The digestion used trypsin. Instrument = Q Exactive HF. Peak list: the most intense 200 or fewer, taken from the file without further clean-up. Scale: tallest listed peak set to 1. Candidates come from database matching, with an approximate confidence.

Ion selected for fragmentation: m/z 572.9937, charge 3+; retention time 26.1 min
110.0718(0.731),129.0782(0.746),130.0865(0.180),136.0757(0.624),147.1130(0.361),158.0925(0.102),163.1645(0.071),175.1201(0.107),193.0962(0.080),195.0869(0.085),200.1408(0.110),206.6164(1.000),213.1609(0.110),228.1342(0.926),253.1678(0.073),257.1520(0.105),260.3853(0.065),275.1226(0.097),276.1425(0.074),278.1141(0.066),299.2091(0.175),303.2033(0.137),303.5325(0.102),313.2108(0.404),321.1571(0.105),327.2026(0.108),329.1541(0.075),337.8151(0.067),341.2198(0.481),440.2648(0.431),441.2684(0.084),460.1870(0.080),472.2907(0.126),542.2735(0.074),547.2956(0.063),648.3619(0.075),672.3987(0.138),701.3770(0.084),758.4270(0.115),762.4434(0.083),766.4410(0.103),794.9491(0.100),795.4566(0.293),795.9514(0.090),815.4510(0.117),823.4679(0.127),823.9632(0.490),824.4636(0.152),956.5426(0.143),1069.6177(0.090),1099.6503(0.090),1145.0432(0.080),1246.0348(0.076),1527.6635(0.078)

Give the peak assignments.
147.1130 is y1 +K; 303.2033 is y3 +GV; 440.2648 is y4 +H; 648.3619 is y6 +AH; 1099.6503 is y10; 766.4410 is y13++ +YLR; 794.9491 is y14++ +G; 823.4679 is y15++ +G; 956.5426 is b9; 1069.6177 is b10 +L; 130.0865 is y1-NH3; 158.0925 is a3; 278.1141 is int. GGY; 110.0718 is Imm-H; 136.0757 is Imm-Y; 441.2684 is y4 M+1

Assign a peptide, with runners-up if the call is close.
AGGYLRPLQLAHHGVK
Match confidence: 99%

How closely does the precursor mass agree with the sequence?
m/z (calc) = 572.9934; error = +0.5 ppm.

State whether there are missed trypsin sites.
Count: 0.